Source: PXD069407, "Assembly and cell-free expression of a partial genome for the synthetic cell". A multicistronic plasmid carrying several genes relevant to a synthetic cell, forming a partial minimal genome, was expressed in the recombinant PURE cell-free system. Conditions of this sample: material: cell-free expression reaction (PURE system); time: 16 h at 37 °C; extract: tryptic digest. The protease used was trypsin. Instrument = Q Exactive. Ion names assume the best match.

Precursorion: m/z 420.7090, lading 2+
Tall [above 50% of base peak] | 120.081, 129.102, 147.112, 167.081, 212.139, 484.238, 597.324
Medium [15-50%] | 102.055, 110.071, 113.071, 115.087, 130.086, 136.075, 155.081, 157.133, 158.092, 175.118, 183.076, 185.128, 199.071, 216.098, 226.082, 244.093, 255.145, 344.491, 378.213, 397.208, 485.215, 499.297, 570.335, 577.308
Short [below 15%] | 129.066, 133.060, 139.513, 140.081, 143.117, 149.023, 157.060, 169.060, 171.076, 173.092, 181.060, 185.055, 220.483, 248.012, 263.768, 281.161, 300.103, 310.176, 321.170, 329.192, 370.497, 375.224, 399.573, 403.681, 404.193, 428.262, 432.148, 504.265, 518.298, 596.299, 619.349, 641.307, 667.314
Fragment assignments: 102.055 is imm. E | 129.102 is y1-H2O | 130.086 is y1-NH3 | 136.075 is imm. Y | 147.112 is y1 | 216.098 is a2 | 226.082 is b2-H2O | 244.093 is b2 | 310.176 is y2 | 397.208 is y3 | 484.238 is y4 | 597.324 is y5
Peptide candidates:
- NELSSYK: 0.99
PTMs: none
Molecular formula: C36H57N9O14
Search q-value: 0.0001
Residues whose order the peaks leave open: N1-E2